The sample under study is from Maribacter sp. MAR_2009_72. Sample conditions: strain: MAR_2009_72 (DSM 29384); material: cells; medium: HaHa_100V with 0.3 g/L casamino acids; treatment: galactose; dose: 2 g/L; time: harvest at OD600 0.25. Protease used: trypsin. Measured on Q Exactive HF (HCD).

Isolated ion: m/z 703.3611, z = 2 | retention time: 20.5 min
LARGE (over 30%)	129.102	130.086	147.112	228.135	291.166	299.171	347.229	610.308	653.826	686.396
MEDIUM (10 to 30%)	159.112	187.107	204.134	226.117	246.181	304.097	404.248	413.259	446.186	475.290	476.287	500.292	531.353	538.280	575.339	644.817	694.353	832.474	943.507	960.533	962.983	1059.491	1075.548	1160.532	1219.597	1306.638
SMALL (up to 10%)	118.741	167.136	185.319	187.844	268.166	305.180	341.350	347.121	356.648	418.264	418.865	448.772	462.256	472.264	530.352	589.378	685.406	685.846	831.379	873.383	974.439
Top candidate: VSGSDQKELDTVK
How sure: 0.99
Next best: none
Elemental formula: C58H100N16O24
Calculated mass: 1404.7096 Da
Precursor error: -1.4 ppm
Bonds covered: 10 of 12
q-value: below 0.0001
Protein match: DUF2853 domain-containing protein (SAMN05192540_2597, A0A1H4QJM1)
Protein positions: 47-59
Fragment matches: {"y1-H2O": 129.102, "y1-NH3": 130.086, "y1": 147.112, "a2": 159.112, "b2": 187.107, "b3-H2O": 226.117, "y2": 246.181, "internal SGSD": 347.121, "y3": 347.229, "b5": 446.186, "y4": 462.256, "y9^2": 538.280, "y5": 575.339, "y11^2": 610.308, "y12-H2O^2": 644.817, "y12^2": 653.826, "p-H2O^2": 694.353, "b8": 831.379, "y7": 832.474, "y8-NH3": 943.507, "y8": 960.533, "b10": 1059.491, "y9": 1075.548, "b11": 1160.532, "y12": 1306.638}